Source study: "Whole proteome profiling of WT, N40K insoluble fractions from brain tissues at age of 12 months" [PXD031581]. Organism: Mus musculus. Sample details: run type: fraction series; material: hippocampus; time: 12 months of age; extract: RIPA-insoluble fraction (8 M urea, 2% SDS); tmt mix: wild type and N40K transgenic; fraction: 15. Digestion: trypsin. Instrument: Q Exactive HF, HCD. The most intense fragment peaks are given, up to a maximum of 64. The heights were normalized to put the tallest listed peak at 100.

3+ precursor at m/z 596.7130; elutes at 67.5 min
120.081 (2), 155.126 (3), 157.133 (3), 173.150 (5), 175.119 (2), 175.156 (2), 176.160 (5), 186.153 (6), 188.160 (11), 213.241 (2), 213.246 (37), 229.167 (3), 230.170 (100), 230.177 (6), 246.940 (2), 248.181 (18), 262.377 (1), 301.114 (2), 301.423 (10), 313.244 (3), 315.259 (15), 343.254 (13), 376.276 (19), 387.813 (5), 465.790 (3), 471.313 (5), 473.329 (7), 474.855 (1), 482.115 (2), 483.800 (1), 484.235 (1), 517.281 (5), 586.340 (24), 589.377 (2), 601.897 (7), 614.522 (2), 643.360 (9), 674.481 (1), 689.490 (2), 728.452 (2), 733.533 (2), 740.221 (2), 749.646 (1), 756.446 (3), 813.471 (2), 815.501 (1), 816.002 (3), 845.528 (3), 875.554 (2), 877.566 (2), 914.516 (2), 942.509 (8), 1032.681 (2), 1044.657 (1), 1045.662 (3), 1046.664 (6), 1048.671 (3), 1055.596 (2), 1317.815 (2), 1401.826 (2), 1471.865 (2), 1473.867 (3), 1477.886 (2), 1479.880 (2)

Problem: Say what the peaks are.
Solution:
- y1 +K(+229.16), 376.276
- y2 +K(+229.16), 733.533
- y5 +GEL, 1032.681
- y7++ +GL, 601.897
- y8 +D, 1317.815
- b1 +(+229.16)-I, 343.254
- b2 +Q, 471.313
- b3 +D, 586.340
- b4 +G, 643.360
- b5 +L, 756.446
- b6 +G, 813.471
- b7 +E, 942.509
- b8 +L, 1055.596
- a1, 315.259
- a5, 728.452
- a7, 914.516
- internal QDG, 301.114
- whole tag, 230.170

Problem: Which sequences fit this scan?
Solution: (+229.16)-IQDGLGELK(+229.16)K(+229.16)
Posterior probability: 99%